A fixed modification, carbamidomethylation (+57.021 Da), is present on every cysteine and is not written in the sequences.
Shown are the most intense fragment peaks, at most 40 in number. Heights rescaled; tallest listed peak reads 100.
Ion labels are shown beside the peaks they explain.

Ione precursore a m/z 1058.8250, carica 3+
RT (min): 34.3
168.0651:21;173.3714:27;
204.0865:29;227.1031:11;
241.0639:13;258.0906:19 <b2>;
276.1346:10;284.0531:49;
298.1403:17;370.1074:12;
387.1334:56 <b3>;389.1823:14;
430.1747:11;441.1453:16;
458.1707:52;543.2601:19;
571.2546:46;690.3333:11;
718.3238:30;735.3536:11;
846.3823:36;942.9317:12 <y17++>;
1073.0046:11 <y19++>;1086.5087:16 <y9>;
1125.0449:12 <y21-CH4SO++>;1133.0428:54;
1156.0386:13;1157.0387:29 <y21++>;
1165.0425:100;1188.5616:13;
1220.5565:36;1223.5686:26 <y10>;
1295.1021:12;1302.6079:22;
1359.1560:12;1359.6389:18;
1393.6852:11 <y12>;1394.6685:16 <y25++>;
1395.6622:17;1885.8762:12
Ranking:
1) CPESLFQPAFLGM[Oxidation]ESAGIHETTYNSIMK (85%)
PTMs: oxidation on M13
Calculated monoisotopic mass: 3173.4508 Da
Precursor mass error: +0.7 ppm
Share of listed intensity explained: 22%
Bond coverage: 8 of 27
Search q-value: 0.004
Observed mass: 3173.453 Da

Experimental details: The peptides result from digestion with trypsin. Acquisition details: instrument LTQ Orbitrap Velos, fragmentation HCD.